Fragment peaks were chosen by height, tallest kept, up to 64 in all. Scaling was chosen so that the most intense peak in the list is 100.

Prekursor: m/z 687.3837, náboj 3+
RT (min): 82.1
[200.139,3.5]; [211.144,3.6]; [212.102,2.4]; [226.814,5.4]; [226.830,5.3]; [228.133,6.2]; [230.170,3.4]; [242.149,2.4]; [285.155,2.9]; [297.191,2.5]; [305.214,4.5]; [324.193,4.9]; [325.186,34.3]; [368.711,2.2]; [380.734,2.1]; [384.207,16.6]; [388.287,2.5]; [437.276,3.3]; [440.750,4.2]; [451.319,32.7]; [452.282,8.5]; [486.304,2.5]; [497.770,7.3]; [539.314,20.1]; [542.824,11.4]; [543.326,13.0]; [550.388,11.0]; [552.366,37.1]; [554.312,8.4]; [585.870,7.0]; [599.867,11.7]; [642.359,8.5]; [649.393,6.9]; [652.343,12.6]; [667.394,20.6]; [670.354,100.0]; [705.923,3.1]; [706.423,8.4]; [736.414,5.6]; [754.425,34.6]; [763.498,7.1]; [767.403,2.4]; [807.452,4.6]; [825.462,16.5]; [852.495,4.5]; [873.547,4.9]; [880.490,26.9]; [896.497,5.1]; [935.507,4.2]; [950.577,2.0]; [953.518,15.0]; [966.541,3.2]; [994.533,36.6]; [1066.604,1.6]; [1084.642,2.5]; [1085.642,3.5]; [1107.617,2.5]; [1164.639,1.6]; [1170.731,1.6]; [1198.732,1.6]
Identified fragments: y1 +K[TMTpro] 451.319, y2 +T 552.366, y3 +D 667.394, y4 +S 754.425, y5 +A 825.462, y6 +A 896.497, y7 +G 953.518, y8 +I 1066.604, b1 +[TMTpro]-F 452.282, b2 +S 539.314, b3 +M 670.354, b4 +P 767.403, b5 +L 880.490, b6 +N 994.533, b7 +I 1107.617, b8 +G 1164.639, y4-18 736.414, y4-18(2+) 368.711, y5-18 807.452, y7-18 935.507, b3-18 652.343, a3 642.359, a5 852.495, a6 966.541, internal LN-28 200.139, internal PL 211.144, internal LN 228.133, internal IGA 242.149, internal NIG 285.155, internal PLN 325.186, intact tag 305.214
First choice: [TMTpro]-FSMPLNIGAASDTK[TMTpro]
Chance of being right: 99%
Formula: C79[13C]14H152N18[15N]4O27S; Calculated mass: 2059.1269 Da; Precursor error: +1.1 ppm; Cleavages seen: 13 of 13; Protein: Putative outer membrane protein (Bd3059, Q6MIT9); Stretches of unproven order: none

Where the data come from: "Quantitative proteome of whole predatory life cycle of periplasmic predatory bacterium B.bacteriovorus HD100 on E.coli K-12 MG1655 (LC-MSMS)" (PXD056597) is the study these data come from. Sample source (organism): Bdellovibrio bacteriovorus HD100. Recorded for this sample: strain: HD100 and K-12 MG1655; material: cell pellet; genotype: wild type; medium: Ca/HEPES buffer. Proteolytic enzyme: trypsin. Data were collected on Orbitrap Fusion Lumos.